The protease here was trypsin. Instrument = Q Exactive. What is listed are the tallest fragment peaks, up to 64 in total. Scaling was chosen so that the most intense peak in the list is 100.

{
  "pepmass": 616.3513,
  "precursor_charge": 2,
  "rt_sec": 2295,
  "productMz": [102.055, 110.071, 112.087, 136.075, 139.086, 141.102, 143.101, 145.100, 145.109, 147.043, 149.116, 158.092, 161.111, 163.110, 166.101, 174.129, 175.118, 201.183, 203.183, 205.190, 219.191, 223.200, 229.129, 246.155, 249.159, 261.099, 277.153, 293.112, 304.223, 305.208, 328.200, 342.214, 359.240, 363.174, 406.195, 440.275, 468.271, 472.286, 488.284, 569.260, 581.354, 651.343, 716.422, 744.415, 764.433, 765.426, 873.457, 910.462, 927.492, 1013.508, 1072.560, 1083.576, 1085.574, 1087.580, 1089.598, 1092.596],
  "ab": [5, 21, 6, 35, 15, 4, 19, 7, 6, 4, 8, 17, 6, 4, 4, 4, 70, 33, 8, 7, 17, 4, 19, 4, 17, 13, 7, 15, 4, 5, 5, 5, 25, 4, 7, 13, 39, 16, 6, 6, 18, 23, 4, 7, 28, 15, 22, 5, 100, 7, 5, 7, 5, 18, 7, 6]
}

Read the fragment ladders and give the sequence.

With a charge of 2+, the precursor at m/z 616.3513 amounts to 1230.688 Da as a neutral molecule.

y ladder as read from the C-terminus, with water plus a proton (19.018) as the base:
y1 175.118: +156.100 = R
y2 246.155: +71.037 = A
y3 359.240: +113.085 = L/I
y4 488.284: +129.044 = E
y5 651.343: +163.059 = Y
y6 764.433: +113.090 = L/I
What remains between the final y ion and the whole peptide (MH+)? 467.26 = Y with the terminal +304.21

Reading the b ions from the N-terminus, with a proton (1.007) as the start:
b1 468.271: +467.264 = Y with the terminal +304.21
b2 581.354: +113.083 = L/I
b3 744.415: +163.061 = Y
b4 873.457: +129.042 = E
From the last b ion to the whole peptide (MH+, less water): 340.23 = a gap (residues unknown)

The matched sequence, [iTRAQ8plex]-YLYEIAR, has a theoretical mass of 1230.692 Da. The ladders do not distinguish L from I.

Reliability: high, 99%
Ion assignments: 175.118 (y1+) | 468.271 (b1+) | 136.075 (immonium Y) | 764.433 (y6+) | 359.240 (y3+) | 651.343 (y5+) | 873.457 (b4+) | 229.129 (y2-NH3+) | 581.354 (b2+) | 249.159 (internal LY-CO) | 158.092 (y1-NH3+) | 293.112 (internal YE) | 440.275 (a1+) | 277.153 (internal LY) | 406.195 (internal LYE) | 744.415 (b3+) | 112.087 (immonium R-NH3) | 488.284 (y4+) | 102.055 (immonium E) | 342.214 (y3-NH3+) | 716.422 (a3+) | 246.155 (y2+)